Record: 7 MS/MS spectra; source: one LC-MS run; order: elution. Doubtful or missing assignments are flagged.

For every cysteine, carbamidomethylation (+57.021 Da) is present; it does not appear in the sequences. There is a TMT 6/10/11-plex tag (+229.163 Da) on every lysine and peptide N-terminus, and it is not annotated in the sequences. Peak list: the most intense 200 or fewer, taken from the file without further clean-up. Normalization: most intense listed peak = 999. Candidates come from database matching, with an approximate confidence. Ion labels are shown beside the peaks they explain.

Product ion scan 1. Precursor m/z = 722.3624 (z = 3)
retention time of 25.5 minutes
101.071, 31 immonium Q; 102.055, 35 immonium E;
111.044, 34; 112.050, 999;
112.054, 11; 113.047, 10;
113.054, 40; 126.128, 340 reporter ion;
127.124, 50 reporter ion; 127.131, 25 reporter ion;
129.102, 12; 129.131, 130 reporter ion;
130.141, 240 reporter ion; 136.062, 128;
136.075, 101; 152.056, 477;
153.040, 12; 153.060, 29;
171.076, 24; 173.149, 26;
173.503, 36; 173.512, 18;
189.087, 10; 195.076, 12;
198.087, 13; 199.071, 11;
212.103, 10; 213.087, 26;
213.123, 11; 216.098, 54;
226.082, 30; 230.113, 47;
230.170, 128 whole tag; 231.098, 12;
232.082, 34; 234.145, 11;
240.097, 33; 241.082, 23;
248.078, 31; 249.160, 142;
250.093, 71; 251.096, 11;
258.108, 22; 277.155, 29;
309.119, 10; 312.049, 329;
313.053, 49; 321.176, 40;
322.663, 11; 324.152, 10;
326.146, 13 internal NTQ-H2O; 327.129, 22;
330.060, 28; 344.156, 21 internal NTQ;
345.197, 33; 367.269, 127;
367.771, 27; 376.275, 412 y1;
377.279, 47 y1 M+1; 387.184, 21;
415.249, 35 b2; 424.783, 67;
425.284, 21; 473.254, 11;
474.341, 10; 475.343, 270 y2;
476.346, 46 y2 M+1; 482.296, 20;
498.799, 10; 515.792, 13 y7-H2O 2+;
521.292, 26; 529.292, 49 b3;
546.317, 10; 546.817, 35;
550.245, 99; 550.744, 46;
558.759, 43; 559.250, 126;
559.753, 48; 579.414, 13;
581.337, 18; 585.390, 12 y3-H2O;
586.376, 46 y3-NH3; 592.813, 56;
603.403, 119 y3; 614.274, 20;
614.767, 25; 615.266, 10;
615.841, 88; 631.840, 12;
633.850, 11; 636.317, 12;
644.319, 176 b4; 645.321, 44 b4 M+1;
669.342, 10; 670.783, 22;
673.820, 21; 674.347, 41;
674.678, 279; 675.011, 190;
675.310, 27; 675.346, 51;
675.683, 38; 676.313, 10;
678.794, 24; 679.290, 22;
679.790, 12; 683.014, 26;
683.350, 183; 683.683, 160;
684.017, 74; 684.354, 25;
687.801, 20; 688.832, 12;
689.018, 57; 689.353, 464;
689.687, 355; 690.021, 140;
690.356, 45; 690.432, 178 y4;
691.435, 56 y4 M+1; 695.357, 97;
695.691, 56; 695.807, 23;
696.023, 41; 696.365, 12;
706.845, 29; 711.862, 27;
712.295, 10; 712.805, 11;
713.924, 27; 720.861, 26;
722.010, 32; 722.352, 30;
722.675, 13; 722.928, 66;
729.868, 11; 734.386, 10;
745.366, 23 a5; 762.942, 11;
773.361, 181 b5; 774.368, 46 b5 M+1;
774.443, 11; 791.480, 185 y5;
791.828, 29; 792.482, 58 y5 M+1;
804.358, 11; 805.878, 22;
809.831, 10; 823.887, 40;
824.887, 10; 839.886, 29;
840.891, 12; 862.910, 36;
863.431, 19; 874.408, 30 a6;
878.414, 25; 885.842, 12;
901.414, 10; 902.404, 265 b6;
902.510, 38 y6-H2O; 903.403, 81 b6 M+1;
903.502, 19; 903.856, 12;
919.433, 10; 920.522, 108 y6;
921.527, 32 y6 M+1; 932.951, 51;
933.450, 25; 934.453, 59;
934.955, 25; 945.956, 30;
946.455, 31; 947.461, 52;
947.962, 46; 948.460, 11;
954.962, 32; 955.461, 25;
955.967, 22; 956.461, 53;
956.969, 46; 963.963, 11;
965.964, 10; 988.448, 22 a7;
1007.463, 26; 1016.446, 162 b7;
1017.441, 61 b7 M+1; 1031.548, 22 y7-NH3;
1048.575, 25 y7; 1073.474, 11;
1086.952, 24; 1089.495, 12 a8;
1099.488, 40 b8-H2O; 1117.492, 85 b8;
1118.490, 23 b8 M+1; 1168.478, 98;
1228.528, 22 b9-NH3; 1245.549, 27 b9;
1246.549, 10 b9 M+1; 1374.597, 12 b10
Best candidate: GQNDEENTQETSQVK (0.99)
Modifications: only the fixed ones
Backbone bonds with an ion: 13 of 14

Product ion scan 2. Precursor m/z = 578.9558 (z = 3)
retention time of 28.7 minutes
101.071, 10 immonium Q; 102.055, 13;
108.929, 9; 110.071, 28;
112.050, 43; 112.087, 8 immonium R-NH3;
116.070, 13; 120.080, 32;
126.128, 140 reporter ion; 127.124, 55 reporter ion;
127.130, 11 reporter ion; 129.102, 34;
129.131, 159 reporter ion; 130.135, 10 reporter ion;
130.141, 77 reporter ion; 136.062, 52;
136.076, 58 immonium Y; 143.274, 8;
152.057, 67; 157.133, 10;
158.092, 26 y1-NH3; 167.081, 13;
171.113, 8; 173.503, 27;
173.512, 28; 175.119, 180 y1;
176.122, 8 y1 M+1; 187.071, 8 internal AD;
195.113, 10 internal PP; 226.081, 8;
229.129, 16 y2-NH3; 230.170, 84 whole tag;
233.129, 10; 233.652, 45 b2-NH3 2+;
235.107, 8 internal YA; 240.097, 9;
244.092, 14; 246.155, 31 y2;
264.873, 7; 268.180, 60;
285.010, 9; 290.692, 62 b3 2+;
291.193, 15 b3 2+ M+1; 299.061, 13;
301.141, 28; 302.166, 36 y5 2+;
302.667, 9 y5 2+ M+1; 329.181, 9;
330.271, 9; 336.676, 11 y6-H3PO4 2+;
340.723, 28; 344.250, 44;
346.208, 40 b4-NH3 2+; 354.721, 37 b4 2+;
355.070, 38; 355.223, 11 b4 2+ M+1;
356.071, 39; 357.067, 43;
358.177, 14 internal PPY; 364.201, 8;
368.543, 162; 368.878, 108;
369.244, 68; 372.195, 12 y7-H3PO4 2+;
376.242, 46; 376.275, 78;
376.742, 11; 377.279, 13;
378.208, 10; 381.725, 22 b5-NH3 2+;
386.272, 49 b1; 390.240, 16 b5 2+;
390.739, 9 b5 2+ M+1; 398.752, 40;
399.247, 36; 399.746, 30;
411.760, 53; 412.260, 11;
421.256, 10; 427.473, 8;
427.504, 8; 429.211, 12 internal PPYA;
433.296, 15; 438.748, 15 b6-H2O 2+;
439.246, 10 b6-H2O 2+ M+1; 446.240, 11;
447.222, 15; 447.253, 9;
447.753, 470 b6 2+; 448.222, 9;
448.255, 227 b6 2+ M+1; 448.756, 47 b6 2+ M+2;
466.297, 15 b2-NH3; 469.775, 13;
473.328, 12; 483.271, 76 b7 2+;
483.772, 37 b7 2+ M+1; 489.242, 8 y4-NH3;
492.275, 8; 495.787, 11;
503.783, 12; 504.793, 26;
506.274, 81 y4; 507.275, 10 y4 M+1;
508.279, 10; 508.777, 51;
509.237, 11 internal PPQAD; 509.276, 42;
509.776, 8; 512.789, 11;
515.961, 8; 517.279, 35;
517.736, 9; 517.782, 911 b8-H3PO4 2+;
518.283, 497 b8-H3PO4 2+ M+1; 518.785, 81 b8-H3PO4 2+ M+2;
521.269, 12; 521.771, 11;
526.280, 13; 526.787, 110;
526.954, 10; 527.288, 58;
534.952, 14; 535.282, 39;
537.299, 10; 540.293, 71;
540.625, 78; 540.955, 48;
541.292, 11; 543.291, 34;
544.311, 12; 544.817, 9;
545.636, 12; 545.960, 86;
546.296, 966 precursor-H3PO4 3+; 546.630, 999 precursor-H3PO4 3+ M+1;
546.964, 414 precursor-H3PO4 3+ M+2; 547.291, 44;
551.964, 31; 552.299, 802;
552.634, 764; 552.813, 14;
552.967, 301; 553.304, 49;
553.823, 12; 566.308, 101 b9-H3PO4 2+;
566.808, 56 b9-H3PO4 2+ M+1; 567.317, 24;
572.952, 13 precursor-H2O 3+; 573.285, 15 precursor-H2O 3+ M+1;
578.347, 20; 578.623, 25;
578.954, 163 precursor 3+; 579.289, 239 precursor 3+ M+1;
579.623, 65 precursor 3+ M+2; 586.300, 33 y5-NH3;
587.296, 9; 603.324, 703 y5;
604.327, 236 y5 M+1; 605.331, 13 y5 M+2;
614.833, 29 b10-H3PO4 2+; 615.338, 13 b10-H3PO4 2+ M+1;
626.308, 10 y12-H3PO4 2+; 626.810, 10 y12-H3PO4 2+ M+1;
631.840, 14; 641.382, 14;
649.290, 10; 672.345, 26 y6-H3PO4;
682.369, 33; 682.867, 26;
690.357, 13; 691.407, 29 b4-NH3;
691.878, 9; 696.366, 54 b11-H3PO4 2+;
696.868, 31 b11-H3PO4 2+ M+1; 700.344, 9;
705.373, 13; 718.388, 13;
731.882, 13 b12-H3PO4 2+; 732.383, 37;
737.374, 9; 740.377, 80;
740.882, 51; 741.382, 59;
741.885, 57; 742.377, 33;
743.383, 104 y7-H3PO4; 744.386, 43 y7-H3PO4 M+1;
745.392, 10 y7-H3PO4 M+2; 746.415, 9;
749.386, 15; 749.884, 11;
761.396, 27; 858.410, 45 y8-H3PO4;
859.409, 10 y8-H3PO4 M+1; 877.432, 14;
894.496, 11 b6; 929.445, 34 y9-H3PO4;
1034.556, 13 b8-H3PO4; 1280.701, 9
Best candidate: RPPQADAS(ph)PPYAR (0.99)
Modifications: phosphorylation on S8
Backbone bonds with an ion: 10 of 12

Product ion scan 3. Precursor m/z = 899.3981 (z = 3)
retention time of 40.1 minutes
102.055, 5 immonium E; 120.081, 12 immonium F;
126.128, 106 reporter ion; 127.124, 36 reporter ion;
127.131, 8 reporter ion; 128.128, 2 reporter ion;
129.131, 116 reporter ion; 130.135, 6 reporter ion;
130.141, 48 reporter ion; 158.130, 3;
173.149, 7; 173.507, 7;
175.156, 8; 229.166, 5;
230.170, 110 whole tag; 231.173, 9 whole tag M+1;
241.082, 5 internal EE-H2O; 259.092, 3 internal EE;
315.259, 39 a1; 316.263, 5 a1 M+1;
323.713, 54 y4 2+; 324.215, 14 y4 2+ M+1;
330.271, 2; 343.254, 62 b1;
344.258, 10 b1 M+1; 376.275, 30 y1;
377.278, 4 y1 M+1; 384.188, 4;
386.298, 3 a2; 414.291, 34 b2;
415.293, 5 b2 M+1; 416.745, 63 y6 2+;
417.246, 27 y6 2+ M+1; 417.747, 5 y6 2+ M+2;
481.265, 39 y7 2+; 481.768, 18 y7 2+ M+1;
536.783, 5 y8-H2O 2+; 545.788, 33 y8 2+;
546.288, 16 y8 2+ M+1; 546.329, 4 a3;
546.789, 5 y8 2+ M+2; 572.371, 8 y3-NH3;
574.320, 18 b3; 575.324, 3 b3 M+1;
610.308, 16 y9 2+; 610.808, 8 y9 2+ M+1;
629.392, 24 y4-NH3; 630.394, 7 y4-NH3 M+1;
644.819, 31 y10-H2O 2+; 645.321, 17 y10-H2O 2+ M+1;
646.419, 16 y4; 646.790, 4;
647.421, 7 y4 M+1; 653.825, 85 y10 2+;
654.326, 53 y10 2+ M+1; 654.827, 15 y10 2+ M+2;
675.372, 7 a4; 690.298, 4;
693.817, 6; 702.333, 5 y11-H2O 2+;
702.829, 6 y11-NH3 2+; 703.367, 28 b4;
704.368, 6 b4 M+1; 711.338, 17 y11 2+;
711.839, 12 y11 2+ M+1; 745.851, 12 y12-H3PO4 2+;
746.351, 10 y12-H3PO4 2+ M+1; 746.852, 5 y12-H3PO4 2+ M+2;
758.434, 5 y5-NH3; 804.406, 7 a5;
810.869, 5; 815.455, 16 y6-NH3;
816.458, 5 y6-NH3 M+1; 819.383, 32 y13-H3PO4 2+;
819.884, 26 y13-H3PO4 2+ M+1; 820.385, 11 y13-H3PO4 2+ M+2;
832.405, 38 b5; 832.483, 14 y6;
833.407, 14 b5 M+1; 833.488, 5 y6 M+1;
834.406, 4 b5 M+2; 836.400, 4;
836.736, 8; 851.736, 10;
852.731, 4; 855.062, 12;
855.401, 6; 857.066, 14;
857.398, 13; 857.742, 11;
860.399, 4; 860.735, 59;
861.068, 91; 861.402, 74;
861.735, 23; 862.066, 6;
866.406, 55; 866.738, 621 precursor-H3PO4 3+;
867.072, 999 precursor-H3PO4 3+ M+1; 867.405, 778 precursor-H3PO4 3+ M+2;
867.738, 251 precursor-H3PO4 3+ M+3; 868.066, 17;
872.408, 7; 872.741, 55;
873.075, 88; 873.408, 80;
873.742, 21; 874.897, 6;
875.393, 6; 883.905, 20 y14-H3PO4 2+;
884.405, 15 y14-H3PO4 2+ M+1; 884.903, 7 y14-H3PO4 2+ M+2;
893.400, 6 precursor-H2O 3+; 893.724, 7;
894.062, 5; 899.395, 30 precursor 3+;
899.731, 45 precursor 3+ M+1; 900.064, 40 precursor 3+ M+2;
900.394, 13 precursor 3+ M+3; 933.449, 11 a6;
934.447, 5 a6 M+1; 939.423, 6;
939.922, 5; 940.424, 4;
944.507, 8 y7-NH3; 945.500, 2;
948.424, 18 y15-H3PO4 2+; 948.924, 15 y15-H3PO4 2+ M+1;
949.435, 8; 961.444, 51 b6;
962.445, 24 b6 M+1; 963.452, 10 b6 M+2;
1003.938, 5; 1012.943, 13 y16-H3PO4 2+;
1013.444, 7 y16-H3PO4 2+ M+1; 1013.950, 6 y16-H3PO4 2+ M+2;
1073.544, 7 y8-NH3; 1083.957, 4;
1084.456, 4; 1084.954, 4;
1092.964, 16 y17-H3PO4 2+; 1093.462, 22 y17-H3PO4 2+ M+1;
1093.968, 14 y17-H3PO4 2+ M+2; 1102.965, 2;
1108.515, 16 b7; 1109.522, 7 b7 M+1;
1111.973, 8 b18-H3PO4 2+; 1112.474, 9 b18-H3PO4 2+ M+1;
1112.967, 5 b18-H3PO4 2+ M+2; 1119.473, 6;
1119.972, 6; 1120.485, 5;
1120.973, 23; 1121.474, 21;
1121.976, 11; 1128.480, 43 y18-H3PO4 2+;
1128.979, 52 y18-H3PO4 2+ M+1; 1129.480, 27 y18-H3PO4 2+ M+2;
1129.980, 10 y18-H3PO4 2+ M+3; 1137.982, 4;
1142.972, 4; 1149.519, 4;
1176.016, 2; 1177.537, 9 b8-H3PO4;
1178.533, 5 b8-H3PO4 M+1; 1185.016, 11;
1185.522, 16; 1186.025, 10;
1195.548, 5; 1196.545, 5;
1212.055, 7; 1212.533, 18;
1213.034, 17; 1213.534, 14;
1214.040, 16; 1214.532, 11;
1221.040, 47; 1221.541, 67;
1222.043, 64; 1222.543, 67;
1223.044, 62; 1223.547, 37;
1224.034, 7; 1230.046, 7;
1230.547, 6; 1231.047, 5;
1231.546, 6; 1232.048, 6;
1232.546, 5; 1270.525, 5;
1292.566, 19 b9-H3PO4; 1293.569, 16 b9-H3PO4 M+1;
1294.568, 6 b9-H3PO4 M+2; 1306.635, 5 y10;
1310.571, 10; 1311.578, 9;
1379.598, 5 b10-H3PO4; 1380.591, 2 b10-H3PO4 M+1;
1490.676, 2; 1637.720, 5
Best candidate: IACEEEFS(ph)DSEEEGEGGRK (0.80); else IACEEEFSDS(ph)EEEGEGGRK (0.20)

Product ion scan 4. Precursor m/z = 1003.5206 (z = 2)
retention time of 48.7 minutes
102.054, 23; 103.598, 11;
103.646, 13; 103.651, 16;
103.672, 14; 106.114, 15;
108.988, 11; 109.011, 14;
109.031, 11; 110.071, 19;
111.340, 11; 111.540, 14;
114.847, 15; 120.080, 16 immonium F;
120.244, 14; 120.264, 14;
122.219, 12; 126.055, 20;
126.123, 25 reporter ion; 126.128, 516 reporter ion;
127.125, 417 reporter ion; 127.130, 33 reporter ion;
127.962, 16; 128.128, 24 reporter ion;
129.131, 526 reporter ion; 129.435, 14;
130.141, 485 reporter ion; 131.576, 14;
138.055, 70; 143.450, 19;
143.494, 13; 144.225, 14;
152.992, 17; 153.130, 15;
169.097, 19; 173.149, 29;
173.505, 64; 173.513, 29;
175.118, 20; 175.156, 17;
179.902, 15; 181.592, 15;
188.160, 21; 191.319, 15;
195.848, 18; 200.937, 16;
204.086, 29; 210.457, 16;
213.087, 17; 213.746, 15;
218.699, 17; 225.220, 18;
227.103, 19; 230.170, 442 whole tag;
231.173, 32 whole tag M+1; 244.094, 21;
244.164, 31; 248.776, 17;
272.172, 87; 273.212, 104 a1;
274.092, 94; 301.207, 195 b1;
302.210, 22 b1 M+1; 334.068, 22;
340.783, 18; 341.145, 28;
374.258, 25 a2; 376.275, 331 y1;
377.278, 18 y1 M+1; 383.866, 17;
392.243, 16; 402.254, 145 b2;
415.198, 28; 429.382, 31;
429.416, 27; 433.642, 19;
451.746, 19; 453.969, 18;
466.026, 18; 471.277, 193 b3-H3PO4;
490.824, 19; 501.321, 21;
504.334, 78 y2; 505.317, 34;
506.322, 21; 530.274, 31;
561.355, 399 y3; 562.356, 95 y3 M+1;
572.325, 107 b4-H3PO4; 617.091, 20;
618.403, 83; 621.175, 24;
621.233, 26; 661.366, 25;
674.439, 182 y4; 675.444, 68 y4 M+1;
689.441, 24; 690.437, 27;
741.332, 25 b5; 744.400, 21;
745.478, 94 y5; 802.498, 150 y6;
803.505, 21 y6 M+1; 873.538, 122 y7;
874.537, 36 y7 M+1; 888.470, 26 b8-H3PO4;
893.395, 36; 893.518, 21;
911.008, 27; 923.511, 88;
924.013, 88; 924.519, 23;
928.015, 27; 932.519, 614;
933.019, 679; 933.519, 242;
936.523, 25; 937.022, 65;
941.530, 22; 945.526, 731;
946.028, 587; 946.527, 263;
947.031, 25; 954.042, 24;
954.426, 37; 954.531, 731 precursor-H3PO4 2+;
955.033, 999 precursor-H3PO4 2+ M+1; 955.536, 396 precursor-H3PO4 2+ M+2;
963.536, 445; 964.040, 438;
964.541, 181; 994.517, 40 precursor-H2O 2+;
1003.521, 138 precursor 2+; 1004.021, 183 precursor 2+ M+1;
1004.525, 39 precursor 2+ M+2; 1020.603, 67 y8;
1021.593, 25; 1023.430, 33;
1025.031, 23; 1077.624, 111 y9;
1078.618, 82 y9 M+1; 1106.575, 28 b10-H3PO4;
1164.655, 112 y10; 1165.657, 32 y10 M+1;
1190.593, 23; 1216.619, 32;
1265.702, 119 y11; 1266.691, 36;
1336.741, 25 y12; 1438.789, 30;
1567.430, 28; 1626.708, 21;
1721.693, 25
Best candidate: ATS(ph)TATSGFAGAIGQK (0.80); else ATST(ph)ATSGFAGAIGQK (0.15)

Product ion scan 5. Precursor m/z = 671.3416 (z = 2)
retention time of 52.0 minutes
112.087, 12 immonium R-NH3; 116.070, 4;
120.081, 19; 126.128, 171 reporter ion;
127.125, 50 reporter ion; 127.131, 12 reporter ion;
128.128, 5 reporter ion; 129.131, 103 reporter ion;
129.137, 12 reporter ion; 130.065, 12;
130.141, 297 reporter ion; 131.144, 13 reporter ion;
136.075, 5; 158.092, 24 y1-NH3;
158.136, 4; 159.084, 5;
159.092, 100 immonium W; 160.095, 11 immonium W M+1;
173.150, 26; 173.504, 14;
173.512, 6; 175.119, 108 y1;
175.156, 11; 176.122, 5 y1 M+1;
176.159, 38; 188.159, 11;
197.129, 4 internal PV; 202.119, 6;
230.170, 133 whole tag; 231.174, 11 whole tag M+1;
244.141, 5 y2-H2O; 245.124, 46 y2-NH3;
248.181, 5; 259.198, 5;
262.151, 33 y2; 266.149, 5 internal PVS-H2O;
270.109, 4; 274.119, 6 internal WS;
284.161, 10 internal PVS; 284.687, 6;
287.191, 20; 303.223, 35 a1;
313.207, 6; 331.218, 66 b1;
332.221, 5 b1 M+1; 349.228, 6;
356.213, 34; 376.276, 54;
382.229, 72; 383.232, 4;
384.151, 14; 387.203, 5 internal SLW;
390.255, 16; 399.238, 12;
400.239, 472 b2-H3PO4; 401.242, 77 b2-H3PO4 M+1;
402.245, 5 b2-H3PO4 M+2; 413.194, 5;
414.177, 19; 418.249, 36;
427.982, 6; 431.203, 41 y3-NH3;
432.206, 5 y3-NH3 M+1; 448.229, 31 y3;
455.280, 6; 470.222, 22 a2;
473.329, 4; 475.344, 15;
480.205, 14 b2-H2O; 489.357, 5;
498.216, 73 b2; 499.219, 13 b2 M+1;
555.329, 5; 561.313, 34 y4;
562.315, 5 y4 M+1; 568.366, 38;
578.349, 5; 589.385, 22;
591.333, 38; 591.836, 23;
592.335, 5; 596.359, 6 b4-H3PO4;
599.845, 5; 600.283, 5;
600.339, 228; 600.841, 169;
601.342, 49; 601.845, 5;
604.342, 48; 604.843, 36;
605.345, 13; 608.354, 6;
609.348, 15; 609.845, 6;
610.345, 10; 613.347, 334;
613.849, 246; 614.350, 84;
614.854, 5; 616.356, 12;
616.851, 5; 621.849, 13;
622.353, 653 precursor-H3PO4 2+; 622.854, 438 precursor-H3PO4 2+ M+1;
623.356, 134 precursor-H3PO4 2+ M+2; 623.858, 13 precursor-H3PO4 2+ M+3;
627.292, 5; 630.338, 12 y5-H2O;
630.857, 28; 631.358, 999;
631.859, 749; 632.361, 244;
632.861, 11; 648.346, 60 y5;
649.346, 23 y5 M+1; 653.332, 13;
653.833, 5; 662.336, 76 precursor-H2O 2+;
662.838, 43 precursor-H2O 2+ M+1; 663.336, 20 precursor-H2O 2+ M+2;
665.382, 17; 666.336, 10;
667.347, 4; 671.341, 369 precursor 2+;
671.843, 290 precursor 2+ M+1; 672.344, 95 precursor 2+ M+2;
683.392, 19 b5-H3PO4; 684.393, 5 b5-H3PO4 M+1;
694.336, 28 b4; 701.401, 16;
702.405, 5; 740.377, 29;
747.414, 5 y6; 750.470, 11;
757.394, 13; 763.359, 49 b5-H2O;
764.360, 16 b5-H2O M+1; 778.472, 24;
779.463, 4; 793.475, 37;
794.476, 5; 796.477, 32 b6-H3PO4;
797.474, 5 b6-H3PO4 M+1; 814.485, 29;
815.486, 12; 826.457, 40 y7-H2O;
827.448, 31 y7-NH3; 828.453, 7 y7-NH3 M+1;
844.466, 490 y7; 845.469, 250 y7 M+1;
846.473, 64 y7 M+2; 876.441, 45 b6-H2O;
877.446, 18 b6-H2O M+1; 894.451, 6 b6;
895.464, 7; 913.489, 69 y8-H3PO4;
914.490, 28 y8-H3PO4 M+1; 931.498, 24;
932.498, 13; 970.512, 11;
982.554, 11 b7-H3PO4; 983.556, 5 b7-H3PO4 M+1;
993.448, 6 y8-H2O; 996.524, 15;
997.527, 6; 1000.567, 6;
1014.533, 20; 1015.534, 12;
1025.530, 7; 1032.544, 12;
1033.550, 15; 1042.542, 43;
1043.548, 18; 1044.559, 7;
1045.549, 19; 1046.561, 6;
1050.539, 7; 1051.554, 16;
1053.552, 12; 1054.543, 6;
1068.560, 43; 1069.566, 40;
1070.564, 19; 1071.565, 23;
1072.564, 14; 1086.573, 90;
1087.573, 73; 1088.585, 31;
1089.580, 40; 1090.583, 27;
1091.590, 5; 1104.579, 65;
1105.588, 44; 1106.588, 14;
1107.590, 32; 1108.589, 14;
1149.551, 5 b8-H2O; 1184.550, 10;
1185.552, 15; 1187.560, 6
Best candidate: TS(ph)PVSLWSR (0.98)
Modifications: phosphorylation on S2
Backbone bonds with an ion: 8 of 8

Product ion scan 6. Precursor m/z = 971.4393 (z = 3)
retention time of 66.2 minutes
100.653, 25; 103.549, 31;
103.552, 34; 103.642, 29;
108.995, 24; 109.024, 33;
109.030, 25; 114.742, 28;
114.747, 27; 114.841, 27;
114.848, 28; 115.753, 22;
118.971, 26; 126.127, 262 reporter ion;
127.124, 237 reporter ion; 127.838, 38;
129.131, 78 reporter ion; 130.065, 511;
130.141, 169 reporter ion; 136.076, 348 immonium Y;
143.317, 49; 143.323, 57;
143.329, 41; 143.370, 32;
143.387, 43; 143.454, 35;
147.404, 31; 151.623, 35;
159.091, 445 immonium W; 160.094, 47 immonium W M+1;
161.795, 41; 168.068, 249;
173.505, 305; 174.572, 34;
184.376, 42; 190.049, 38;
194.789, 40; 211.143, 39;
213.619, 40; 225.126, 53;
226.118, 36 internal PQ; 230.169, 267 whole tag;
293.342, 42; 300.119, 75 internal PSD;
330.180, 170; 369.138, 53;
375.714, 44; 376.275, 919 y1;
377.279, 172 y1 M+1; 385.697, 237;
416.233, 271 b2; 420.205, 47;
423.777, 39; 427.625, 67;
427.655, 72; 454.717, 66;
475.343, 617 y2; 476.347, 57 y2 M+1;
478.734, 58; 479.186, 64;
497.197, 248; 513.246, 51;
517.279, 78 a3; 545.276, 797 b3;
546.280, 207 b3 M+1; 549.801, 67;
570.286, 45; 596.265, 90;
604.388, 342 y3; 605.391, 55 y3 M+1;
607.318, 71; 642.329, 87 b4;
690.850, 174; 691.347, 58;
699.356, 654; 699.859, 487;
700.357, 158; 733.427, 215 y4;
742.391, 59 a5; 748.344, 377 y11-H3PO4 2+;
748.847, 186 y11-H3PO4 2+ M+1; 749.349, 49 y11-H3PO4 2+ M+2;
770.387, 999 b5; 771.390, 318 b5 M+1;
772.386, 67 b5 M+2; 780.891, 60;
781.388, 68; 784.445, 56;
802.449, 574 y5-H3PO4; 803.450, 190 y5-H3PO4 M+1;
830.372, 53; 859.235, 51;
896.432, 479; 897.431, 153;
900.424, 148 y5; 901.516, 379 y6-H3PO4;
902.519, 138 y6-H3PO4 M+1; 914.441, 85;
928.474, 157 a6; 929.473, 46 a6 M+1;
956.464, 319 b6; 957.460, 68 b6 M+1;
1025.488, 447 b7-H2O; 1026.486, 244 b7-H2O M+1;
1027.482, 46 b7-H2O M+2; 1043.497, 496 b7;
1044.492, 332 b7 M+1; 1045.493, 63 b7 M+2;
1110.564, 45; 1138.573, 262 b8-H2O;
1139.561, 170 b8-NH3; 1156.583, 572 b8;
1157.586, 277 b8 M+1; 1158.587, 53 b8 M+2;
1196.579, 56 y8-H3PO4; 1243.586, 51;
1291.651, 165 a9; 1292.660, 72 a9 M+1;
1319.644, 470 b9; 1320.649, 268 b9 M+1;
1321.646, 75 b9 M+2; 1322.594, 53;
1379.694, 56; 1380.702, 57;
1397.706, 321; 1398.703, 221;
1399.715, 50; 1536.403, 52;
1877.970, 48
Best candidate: ADEPQWSLYPSDS(ph)QVS(ph)EEVK (0.85); else ADEPQWSLYPS(ph)DSQVS(ph)EEVK (0.15)
Modifications: phosphorylation on S13 and phosphorylation on S16
Backbone bonds with an ion: 13 of 19

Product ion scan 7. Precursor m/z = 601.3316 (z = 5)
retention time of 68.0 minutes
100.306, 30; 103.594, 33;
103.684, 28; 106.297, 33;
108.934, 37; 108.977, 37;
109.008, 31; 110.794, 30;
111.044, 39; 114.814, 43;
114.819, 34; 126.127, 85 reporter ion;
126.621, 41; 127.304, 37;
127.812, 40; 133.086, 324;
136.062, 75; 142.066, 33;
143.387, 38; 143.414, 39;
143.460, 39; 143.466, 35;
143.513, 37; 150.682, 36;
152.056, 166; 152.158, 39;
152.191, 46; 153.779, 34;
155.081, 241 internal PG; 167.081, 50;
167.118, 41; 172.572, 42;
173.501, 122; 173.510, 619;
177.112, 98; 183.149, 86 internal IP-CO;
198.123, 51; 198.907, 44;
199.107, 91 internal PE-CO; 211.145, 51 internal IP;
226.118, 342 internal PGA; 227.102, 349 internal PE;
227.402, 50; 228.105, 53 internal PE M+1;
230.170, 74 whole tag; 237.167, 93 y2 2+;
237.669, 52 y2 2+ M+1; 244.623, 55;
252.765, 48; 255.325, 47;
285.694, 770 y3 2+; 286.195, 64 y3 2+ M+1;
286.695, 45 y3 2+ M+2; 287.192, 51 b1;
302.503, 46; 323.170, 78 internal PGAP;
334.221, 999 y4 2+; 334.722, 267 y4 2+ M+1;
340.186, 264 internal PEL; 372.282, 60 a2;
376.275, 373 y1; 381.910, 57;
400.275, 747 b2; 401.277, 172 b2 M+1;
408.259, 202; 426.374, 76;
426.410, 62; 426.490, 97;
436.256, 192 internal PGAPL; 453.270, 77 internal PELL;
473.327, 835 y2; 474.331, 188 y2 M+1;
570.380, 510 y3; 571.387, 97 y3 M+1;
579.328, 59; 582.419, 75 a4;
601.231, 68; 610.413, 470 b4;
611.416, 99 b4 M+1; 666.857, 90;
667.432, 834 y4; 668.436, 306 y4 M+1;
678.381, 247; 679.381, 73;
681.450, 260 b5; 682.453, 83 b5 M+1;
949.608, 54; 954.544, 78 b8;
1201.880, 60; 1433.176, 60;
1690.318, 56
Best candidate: GIPLATGDTS(ph)PEPELLPGAPLPPPK (0.80); else GIPLATGDT(ph)SPEPELLPGAPLPPPK (0.10)

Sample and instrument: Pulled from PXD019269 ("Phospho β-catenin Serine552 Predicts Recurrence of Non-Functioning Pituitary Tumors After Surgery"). The specimen is from Homo sapiens. Digestion of the proteins employed trypsin. Fragmentation was carried out by HCD, with LTQ Orbitrap as the instrument.